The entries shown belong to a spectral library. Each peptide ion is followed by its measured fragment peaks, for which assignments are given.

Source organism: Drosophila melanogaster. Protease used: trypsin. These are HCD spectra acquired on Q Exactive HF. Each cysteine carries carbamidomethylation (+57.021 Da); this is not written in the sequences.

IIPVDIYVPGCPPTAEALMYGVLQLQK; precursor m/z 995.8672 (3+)
687.37 (100) "internal PVDIYV"
879.98 (77) "y16(2+)"
948.56 (74) "y8"
785.50 (64) "y7"
312.15 (63) "internal PVD"
1124.67 (60)
425.24 (60) "internal IPVD"
800.46 (59)
881.37 (54)
588.30 (51) "internal PVDIY"
1079.60 (48) "y9"
914.53 (46)
913.55 (43) "b8"
516.32 (41) "y4"
810.35 (39)
880.97 (37)
1037.02 (34) "y19(2+)"
629.39 (33) "y5"
315.11 (33) "internal PGC"
496.24 (32) "internal PPTAE"
388.25 (28) "y3"
567.28 (27) "internal PPTAEA"
1192.67 (26) "y10"
324.10 (26)
258.11 (25)
1263.71 (25) "y11"
242.15 (23)
500.18 (23)
371.14 (23)
882.39 (22)
562.84 (22)
397.24 (21)
786.49 (21)
1758.92 (21) "y16"
680.36 (20)
701.39 (20)
258.15 (19) "y2-17"
681.31 (19)
275.17 (17) "y2"
1422.71 (17)
296.16 (17) "internal PPT"
1001.48 (17)
491.25 (16) "internal VDIY"
659.38 (15)
1665.20 (12)
499.29 (10) "y4-17"
402.23 (10)
1759.95 (10)
1264.73 (10)
811.36 (10)
728.46 (10) "y6"
257.16 (9) "y2-18"
814.46 (9) "b7"
560.31 (9)
1392.74 (9) "y12"
489.31 (9)
538.32 (9) "b5"
966.46 (9)
1661.86 (9)
1393.76 (8)
974.47 (8)
392.18 (8)
1283.70 (8)
302.77 (8)
Est. probability: 98%